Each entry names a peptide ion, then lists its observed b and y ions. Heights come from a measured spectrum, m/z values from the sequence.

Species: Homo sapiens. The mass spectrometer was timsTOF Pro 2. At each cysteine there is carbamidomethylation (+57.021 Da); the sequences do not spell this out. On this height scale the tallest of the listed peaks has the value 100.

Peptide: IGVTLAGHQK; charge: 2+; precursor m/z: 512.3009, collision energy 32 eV
(275.171 85)(y2)  (412.230 33)(y3)  (469.252 68)(y4)  (484.313 74)(b5)  (540.289 76)(y5)  (612.372 50)(b7)
(653.373 80)(y6)  (754.421 100)(y7)  (853.489 92)(y8)  (910.510 97)(y9)

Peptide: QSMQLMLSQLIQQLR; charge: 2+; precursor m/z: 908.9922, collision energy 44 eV
(288.203 52)(y2)  (347.138 55)(b3)  (416.262 79)(y3)  (475.197 100)(b4)  (544.320 79)(y4)  (588.281 65)(b5)
(657.404 53)(y5)  (719.321 61)(b6)  (770.488 88)(y6)  (832.406 34)(b7)  (898.547 20)(y7)  (919.438 25)(b8)
(985.579 50)(y8)  (1098.663 42)(y9)  (1229.703 46)(y10)  (1273.664 40)(b11)  (1342.787 47)(y11)  (1470.846 44)(y12)

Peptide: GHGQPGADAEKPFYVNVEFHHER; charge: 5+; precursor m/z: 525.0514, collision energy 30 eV
(363.178 87)(y5++)  (427.699 72)(y6++)  (441.220 100)(y3)  (787.381 38)(y12++)  (854.390 97)(y6)  (953.459 21)(y7)
(1067.502 35)(y8)